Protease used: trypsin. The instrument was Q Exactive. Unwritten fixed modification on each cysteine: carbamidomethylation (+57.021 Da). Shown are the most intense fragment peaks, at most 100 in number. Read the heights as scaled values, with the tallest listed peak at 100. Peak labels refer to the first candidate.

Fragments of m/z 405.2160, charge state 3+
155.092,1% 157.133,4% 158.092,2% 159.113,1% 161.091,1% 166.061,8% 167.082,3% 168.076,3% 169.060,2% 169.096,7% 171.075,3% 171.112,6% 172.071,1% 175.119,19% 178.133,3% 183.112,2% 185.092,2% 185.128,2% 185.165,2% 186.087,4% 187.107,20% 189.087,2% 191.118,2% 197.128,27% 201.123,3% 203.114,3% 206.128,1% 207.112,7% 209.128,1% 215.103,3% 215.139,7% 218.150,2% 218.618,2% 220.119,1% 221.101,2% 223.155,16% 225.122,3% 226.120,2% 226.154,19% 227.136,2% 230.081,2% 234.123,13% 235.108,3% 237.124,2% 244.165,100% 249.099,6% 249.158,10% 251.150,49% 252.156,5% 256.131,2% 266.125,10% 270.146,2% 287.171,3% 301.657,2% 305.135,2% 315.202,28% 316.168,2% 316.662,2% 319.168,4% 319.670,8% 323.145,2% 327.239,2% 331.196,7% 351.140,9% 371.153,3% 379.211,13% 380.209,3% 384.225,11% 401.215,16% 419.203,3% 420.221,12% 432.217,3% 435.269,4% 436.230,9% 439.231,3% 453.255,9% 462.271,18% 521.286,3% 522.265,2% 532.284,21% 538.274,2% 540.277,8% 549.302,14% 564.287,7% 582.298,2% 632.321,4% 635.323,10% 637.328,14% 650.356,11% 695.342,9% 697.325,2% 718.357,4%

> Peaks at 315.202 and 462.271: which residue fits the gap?
The spacing comes out at 147.069. That corresponds to phenylalanine (F), residue mass 147.068.

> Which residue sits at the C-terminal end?
K, that is, lysine.

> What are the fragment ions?
* 244.17 = y2
* 315.20 = y3
* 462.27 = y4
* 549.30 = y5
* 650.36 = y6
* 251.15 = b2
* 379.21 = b3
* 436.23 = b4
* 218.62 = b4++
* 564.29 = b5
* 226.15 = y2-H2O
* 227.14 = y2-NH3
* 419.20 = b4-NH3
* 223.16 = a2
* 158.09 = internal QG-CO
* 161.09 = internal TS-CO
* 169.10 = internal AP
* 171.08 = internal TS-H2O
* 186.09 = internal QG
* 189.09 = internal TS
* 207.11 = internal SF-CO
* 235.11 = internal SF
* 266.13 = internal HQ
* 316.17 = internal FAP
* 323.15 = internal HQG

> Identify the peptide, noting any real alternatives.
- LHQGQTSFAPK [secure]